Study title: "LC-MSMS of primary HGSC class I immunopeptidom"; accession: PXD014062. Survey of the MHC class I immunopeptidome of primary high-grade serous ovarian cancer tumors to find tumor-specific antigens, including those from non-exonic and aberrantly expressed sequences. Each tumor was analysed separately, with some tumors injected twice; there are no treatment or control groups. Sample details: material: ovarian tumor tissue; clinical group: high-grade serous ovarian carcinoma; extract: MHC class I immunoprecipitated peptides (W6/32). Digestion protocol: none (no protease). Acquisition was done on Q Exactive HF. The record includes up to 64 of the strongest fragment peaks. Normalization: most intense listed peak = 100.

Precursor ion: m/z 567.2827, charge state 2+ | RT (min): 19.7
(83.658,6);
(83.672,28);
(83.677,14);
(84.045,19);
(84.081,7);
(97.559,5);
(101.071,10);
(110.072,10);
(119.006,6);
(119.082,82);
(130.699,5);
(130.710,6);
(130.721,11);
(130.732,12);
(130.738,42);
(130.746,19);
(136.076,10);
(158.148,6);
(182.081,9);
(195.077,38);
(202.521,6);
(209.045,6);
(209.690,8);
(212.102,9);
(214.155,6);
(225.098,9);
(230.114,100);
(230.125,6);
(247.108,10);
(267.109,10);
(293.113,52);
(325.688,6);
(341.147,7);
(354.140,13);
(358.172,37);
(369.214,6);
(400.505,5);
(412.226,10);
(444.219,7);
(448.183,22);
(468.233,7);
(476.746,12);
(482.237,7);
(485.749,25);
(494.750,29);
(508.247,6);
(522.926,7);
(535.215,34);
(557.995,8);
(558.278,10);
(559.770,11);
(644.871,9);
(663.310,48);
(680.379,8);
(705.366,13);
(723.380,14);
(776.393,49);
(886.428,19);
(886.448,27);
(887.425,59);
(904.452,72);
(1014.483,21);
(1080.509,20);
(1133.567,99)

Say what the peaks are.
84.045 imm E-H2O
84.081 imm K-NH3
101.071 imm Q
110.072 imm H
136.076 imm Y
182.081 y1
212.102 b2-H2O
225.098 internal SH
230.114 b2
267.109 internal HE
293.113 y2-H2O
341.147 b3-NH3
354.140 internal SHE
358.172 b3
412.226 b7 2+
444.219 y7-NH3 2+
448.183 y3
468.233 b8-NH3 2+
476.746 b8 2+
482.237 internal KSHE
508.247 y8-NH3 2+
535.215 y4
558.278 p-H2O 2+
663.310 y5
776.393 y6
886.448 y7-H2O
887.425 y7-NH3
904.452 y7
1133.567 p

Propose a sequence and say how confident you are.
TQQIKSHEY
Estimated confidence: 99%
Close rivals: none

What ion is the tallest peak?
The signal at m/z 230.114 is annotated b2: the first 2 residues (TQ), charge 1+.

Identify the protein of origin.
Centromere protein F (CENPF, P49454), residues 653 to 661.

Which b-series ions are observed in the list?
b2, b3, b7 and b8.